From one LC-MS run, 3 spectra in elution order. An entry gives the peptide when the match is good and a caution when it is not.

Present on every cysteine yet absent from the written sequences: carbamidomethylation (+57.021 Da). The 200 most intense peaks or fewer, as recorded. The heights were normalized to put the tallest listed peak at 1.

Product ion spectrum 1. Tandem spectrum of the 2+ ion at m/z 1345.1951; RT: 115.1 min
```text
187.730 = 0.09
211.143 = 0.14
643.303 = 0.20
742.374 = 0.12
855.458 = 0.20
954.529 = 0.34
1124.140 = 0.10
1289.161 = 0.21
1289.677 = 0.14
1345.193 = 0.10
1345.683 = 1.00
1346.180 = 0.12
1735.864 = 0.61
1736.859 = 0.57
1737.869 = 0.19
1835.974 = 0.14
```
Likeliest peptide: LPPGEYVVVPSTFEPNKEGDFVLR
Probability correct: 60%
Assignments:
* 1735.864 = y15
* 1736.859 = y15 isotope
* 954.529 = b9
* 855.458 = b8
* 1737.869 = y15 2nd isotope
* 211.143 = b2
* 1345.193 = prec++

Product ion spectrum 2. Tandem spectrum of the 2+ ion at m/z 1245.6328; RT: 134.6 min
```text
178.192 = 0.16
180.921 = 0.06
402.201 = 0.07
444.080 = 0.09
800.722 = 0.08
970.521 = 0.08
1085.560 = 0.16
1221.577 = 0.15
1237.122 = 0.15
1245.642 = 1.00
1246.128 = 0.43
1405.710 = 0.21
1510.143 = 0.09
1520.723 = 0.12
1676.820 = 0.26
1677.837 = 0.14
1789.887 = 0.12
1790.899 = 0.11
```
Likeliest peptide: KGSELWLGVDALGLNIYEQNDR
Probability correct: 90%
Elemental formula: C110H172N30O36 | Theoretical neutral mass: 2489.2551 Da | Taxon: Homo sapiens
Assignments:
* 1676.820 = y15
* 1405.710 = y12
* 1085.560 = b10
* 1237.122 = prec-NH3++
* 1221.577 = y10
* 1677.837 = y15 isotope
* 1789.887 = y16
* 1520.723 = y13
* 1790.899 = y16 isotope
* 970.521 = b9
* 402.201 = b4

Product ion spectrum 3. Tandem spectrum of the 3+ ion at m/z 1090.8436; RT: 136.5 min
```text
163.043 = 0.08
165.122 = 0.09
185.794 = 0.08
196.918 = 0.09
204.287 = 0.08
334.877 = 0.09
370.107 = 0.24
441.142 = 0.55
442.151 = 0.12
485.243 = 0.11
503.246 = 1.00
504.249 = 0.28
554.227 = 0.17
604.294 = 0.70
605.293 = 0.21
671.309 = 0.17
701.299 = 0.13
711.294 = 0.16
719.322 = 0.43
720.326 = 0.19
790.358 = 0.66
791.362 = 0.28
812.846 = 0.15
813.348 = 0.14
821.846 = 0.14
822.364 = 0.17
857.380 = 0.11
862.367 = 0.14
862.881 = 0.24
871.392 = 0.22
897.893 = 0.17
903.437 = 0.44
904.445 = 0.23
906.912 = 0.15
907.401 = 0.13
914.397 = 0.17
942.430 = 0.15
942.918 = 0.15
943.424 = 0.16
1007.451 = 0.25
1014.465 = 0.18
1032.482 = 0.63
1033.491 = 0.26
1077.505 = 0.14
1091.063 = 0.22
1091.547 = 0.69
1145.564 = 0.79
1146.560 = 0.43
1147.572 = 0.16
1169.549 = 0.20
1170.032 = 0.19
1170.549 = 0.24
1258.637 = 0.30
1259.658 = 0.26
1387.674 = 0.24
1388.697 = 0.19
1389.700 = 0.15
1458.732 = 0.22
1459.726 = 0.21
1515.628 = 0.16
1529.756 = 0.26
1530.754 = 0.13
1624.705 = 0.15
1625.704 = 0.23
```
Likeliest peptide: EEGGENLDQAREDAQVAAEILEIADTPSGDK
Probability correct: 90%
Elemental formula: C134H216N38O57 | Theoretical neutral mass: 3269.5172 Da | Taxon: Homo sapiens
Assignments:
* 503.246 = y5
* 1145.564 = y11
* 604.294 = y6
* 790.358 = y8
* 1032.482 = y10
* 903.437 = y9
* 719.322 = y7
* 1146.560 = y11 isotope
* 1258.637 = y12
* 504.249 = y5 isotope
* 791.362 = y8 isotope
* 1033.491 = y10 isotope
* 1529.756 = y15
* 1387.674 = y13
* 862.881 = b16-NH3++
* 1625.704 = b15-H2O isotope
* 904.445 = y9 isotope
* 1458.732 = y14
* 871.392 = b16++
* 605.293 = y6 isotope
* 1459.726 = y14 isotope
* 720.326 = y7 isotope
* 1014.465 = y10-H2O
* 897.893 = b17-H2O++
* 1147.572 = y11 2nd isotope
* 711.294 = b7-H2O
* 1624.705 = b15-H2O
* 906.912 = b17++
* 942.430 = b18++
* 812.846 = b15-H2O++
* 813.348 = b15-H2O++ isotope
* 862.367 = b16-H2O++
* 821.846 = b15++
* 1530.754 = y15 isotope
* 701.299 = y7-H2O
* 485.243 = y5-H2O

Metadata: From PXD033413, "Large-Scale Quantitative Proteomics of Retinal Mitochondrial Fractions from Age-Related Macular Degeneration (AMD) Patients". Source species: Homo sapiens. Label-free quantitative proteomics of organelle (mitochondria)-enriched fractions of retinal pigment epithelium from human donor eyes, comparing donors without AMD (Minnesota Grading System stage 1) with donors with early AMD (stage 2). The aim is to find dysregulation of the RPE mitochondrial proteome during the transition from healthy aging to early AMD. Recorded for this sample: material: retinal pigment epithelium, organelle-enriched fraction; clinical group: early AMD (Minnesota Grading System stage 2). Digestion enzyme: trypsin. The spectra were recorded on Orbitrap Fusion Lumos.